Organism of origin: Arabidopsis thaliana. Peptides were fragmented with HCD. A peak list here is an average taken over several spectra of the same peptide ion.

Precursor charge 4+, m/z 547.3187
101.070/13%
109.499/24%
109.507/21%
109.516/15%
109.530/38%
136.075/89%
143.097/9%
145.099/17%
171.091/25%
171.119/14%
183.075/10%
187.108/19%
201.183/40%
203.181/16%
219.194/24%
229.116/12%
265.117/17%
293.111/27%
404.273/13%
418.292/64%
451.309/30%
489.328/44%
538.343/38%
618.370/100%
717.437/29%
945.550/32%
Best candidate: [iTRAQ8plex]-LAEVLDVYEAQLSK[iTRAQ8plex]
Match probability: 0.99
PTMs: an iTRAQ 8-plex tag on the N-terminus and an iTRAQ 8-plex tag on K14 | Elemental formula: C85[13C]14H164N22[15N]2O30 | Matched intensity: 63% | Cleavages seen: 7 of 13 | Source protein: Glutathione S-transferase F10 (GSTF10, P42761) | Residues the ladder does not order: L5-D6, V7-L12
Annotated peaks: 101.070 (Q immonium); 136.075 (Y immonium); 229.116 (internal EV); 265.117 (internal YE-28); 293.111 (internal YE); 418.292 (b1); 451.309 (y1); 489.328 (b2); 538.343 (y2); 618.370 (b3); 717.437 (b4); 945.550 (b6)